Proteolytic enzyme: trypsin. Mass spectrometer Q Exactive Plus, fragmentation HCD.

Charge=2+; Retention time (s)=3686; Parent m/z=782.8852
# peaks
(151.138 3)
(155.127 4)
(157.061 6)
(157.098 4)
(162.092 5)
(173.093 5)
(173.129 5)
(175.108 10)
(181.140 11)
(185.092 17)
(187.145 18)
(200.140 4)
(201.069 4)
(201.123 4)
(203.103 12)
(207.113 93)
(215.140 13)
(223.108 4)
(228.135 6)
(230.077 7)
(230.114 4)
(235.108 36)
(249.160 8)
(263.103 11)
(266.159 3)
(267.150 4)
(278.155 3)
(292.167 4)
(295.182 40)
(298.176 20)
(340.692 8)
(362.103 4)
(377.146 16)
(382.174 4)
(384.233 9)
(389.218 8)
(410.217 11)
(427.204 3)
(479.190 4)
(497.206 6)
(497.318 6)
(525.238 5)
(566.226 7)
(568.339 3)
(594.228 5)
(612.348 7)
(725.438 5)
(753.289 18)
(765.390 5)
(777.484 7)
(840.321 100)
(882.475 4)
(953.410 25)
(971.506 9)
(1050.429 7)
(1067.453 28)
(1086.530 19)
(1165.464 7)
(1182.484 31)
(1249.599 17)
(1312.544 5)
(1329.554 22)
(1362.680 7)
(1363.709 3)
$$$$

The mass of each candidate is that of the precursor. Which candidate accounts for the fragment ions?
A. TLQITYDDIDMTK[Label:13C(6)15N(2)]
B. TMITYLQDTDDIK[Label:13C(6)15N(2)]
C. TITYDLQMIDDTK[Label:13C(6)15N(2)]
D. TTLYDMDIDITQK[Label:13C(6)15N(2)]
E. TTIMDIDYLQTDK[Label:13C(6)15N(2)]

(D)

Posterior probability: 99%
Peak assignments:
* 953.410 = b(8)
* 298.176 = b(3)-18
* 1086.530 = y(9)
* 1249.599 = y(10)
* 185.092 = b(2)-18
* 203.103 = b(2)
* 175.108 = a(2)
* 384.233 = y(3)
* 971.506 = y(8)
* 1362.680 = y(11)
* 1050.429 = b(9)-18
* 612.348 = y(5)
* 497.318 = y(4)
* 725.438 = y(6)
* 155.127 = y(1)
* 362.103 = int DMD
* 266.159 = y(2)-17